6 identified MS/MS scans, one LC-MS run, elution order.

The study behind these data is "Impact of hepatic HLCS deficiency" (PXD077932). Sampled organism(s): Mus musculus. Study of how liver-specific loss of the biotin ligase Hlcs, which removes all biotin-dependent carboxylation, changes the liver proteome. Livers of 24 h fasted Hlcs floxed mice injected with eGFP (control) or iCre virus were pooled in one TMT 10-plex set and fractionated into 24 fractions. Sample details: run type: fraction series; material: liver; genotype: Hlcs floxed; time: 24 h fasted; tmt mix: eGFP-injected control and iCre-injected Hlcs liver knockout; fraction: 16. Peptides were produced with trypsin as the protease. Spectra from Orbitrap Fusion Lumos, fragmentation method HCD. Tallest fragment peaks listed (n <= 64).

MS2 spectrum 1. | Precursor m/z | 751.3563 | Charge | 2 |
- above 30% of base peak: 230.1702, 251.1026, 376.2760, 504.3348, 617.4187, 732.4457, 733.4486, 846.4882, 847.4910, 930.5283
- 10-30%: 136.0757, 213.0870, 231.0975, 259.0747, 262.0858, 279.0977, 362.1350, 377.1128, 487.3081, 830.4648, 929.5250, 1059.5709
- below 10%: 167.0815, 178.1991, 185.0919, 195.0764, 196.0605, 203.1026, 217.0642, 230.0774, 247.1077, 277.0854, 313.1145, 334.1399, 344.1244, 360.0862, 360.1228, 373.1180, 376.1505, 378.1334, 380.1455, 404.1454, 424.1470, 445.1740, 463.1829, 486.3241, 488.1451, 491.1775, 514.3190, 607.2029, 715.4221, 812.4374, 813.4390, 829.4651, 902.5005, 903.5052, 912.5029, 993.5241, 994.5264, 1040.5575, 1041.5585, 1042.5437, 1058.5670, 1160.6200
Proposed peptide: DYTEM(ox)NDLQK(tmt), probability 0.99
Formula: C60[13C]4H101N14[15N]O24S; Error: +0.8 ppm; Cleavages seen: 8 of 9; Protein's organism: Mus musculus; Measured neutral mass: 1500.698 Da
Peak identities: 376.2760 y1; 251.1026 a2; 504.3348 y2; 617.4187 y3; 230.1702 tag ion; 846.4882 y5; 732.4457 y4; 487.3081 y2-NH3; 362.1350 b3-H2O; 279.0977 b2; 929.5250 y6-CH4SO; 136.0757 Imm-Y; 377.1128 internal M(ox)ND; 231.0975 internal TE; 259.0747 internal EM(ox)-H2O; 262.0858 internal M(ox)N; 213.0870 internal TE-H2O; 486.3241 y2-H2O; 1058.5670 y7-CH4SO; 380.1455 b3; 491.1775 b4-H2O; 829.4651 y5-NH3; 203.1026 internal TE-CO; 277.0854 internal EM(ox); 993.5241 y6; 378.1334 internal TEM(ox); 715.4221 y4-NH3; 230.0774 internal ND; 360.1228 internal TEM(ox)-H2O

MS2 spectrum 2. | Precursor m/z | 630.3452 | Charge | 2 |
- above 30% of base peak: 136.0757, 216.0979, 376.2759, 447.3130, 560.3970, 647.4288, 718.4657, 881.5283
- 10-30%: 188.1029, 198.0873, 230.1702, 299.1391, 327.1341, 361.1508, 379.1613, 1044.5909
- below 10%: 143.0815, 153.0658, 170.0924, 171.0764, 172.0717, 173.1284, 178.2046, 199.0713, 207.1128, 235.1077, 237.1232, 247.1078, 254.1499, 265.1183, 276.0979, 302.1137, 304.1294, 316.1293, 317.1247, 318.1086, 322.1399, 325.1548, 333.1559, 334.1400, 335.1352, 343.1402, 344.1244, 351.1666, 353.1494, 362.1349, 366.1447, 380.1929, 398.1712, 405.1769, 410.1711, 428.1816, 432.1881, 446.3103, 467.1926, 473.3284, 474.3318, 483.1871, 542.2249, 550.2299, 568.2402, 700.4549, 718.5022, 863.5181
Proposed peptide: NTYYASIAK(tmt), probability 0.99
Formula: C55[13C]4H91N12[15N]O17; Error: -0.2 ppm; Cleavages seen: 7 of 8; Protein's organism: Mus musculus; Measured neutral mass: 1258.676 Da
Peak identities: 447.3130 y2; 647.4288 y4; 718.4657 y5; 136.0757 Imm-Y; 881.5283 y6; 376.2759 y1; 560.3970 y3; 216.0979 b2; 361.1508 b3-H2O; 230.1702 tag ion; 198.0873 b2-H2O; 379.1613 b3; 299.1391 internal YY-CO; 188.1029 a2; 327.1341 internal YY; 1044.5909 y7; 700.4549 y5-H2O; 237.1232 internal TY-CO; 304.1294 internal YAS-H2O; 362.1349 b3-NH3; 265.1183 internal TY; 235.1077 internal YA; 207.1128 internal YA-CO; 322.1399 internal YAS; 863.5181 y6-H2O; 398.1712 internal YYA; 351.1666 a3; 199.0713 b2-NH3; 410.1711 internal TYY-H2O; 542.2249 b4; 428.1816 internal TYY; 247.1078 internal TY-H2O

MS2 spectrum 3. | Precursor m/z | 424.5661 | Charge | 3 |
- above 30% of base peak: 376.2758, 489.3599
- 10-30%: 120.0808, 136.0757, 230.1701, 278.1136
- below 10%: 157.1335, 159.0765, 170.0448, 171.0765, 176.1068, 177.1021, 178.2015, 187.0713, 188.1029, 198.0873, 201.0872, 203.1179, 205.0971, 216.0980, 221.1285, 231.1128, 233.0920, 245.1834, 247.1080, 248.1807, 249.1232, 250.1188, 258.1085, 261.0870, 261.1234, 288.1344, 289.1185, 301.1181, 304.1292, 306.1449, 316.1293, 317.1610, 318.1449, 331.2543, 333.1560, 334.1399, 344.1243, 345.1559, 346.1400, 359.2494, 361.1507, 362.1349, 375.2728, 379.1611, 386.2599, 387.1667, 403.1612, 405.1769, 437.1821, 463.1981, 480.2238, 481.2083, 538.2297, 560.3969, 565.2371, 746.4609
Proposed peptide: YNTFGEALK(tmt), probability 0.99
Formula: C56[13C]4H91N12[15N]O17; Error: +0.3 ppm; Cleavages seen: 6 of 8; Protein's organism: Mus musculus; Measured neutral mass: 1270.676 Da
Peak identities: 376.2758 y1; 489.3599 y2; 136.0757 Imm-Y; 120.0808 Imm-F; 230.1701 tag ion; 278.1136 b2; 560.3969 y3; 221.1285 internal TF-CO; 361.1507 b3-H2O; 187.0713 internal GE; 379.1611 b3; 216.0980 internal NT; 198.0873 internal NT-H2O; 334.1399 internal FGE; 258.1085 internal GEA; 306.1449 internal TFG; 261.0870 b2-NH3; 249.1232 internal TF; 205.0971 internal FG; 359.2494 y1-NH3; 288.1344 internal TFG-H2O; 231.1128 internal TF-H2O; 746.4609 y5; 316.1293 internal FGE-H2O; 177.1021 internal FG-CO; 362.1349 b3-NH3; 201.0872 internal EA; 188.1029 internal NT-CO; 250.1188 a2; 159.0765 internal GE-CO; 405.1769 internal FGEA; 565.2371 b5-H2O; 245.1834 y2^2

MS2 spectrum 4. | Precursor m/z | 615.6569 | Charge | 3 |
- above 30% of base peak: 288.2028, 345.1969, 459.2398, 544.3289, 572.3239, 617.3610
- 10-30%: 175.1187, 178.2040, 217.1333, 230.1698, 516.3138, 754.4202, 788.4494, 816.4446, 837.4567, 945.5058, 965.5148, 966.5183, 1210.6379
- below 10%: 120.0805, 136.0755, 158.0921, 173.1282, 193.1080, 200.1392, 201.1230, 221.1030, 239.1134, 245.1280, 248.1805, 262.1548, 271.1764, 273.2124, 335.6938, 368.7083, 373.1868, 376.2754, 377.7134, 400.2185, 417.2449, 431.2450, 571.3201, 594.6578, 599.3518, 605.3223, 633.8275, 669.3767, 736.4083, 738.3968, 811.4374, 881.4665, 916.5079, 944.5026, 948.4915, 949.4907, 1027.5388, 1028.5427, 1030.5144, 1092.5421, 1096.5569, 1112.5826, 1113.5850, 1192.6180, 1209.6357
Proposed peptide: (tmt)-N(deam)NIPFQM(ox)HTVELR, probability 0.98
Formula: C78[13C]4H130N21[15N]O24S; Error: +1.9 ppm; Cleavages seen: 12 of 12; Protein's organism: Mus musculus; Measured neutral mass: 1843.949 Da
Peak identities: 572.3239 b3; 459.2398 b2; 345.1969 b1; 544.3289 a3; 288.2028 y2; 617.3610 y5; 754.4202 y6; 837.4567 y7-CH4SO; 816.4446 b5; 175.1187 y1; 516.3138 y4; 788.4494 a5; 965.5148 y8-CH4SO; 217.1333 internal PF-CO; 230.1698 tag ion; 944.5026 b6; 373.1868 internal PFQ; 1209.6357 y10-CH4SO; 1112.5826 y9-CH4SO; 669.3767 b4; 916.5079 a6; 271.1764 y2-NH3; 245.1280 internal PF; 431.2450 a2; 417.2449 y3; 158.0921 y1-NH3; 239.1134 internal HT; 221.1030 internal HT-H2O; 377.7134 y6^2; 1027.5388 b7-CH4SO; 368.7083 y6-H2O^2; 736.4083 y6-H2O; 201.1230 internal TV; 120.0805 Imm-F; 599.3518 y5-H2O; 400.2185 y3-NH3; 173.1282 internal TV-CO

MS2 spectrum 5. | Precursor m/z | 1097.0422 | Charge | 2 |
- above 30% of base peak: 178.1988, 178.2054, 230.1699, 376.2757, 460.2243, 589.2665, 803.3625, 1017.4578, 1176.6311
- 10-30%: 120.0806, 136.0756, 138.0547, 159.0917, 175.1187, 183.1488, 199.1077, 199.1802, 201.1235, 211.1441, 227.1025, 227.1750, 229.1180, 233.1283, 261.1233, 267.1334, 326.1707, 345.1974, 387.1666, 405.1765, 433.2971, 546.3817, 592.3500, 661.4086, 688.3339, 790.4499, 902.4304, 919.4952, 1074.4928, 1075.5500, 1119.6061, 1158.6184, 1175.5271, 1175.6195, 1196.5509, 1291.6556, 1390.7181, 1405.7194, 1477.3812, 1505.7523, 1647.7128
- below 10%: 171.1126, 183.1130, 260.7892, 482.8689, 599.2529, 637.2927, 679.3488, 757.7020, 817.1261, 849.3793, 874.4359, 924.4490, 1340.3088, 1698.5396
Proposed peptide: (tmt)-DDEVDVDGTVEEDLGK(tmt), probability 0.99
Formula: C86[13C]8H151N19[15N]2O38; Error: -1.8 ppm; Cleavages seen: 15 of 15; Protein's organism: Mus musculus; Measured neutral mass: 2192.070 Da
Peak identities: 230.1699 tag ion; 803.3625 b5; 376.2757 y1; 1176.6311 y9; 589.2665 b3; 1017.4578 b7; 460.2243 b2; 345.1974 b1; 546.3817 y3; 433.2971 y2; 661.4086 y4; 1390.7181 y11; 201.1235 internal TV; 1505.7523 y12; 1291.6556 y10; 229.1180 internal EV; 1175.5271 b9; 1119.6061 y8; 688.3339 b4; 919.4952 y6; 902.4304 b6; 1158.6184 y9-H2O; 790.4499 y5; 1647.7128 b13; 874.4359 a6; 171.1126 internal LG; 183.1130 internal TV-H2O

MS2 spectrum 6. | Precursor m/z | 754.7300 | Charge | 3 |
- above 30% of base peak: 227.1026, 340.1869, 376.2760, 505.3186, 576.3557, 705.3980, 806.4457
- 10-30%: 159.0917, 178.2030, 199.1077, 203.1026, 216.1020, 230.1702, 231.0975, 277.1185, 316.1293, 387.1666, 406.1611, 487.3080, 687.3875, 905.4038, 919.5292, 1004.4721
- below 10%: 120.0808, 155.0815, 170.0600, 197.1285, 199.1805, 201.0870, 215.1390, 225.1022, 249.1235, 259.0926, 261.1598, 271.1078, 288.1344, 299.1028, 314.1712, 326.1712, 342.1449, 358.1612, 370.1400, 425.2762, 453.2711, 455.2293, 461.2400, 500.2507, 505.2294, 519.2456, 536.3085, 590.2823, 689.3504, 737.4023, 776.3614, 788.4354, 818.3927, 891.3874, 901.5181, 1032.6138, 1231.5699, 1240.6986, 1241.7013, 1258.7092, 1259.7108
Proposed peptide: WEALFEEVPELLTEAEK(tmt), probability 0.99
Formula: C102[13C]4H161N20[15N]O33; Error: +0.5 ppm; Cleavages seen: 13 of 16; Protein's organism: Mus musculus; Measured neutral mass: 2261.168 Da
Peak identities: 576.3557 y3; 806.4457 y5; 376.2760 y1; 505.3186 y2; 227.1026 internal PE; 705.3980 y4; 340.1869 internal PEL; 387.1666 b3; 230.1702 tag ion; 316.1293 b2; 919.5292 y6; 199.1077 internal PE-CO; 159.0917 Imm-W; 406.1611 internal FEE; 277.1185 internal FE; 1004.4721 b8; 687.3875 y4-H2O; 231.0975 internal TE; 203.1026 internal TE-CO; 905.4038 b7; 487.3080 y2-H2O; 120.0808 Imm-F; 1241.7013 y9-H2O isotope; 288.1344 a2; 1259.7108 y9 isotope; 259.0926 internal EE; 1258.7092 y9; 901.5181 y6-H2O; 788.4354 y5-H2O; 201.0870 internal EA; 461.2400 internal EALF; 776.3614 b6; 453.2711 internal PELL; 1240.6986 y9-H2O; 500.2507 b4; 197.1285 internal VP; 1032.6138 y7; 249.1235 internal FE-CO; 358.1612 internal EEV; 326.1712 internal EVP; 314.1712 internal EAL; 505.2294 internal FEEV; 215.1390 internal LT; 261.1598 internal LF; 519.2456 internal LFEE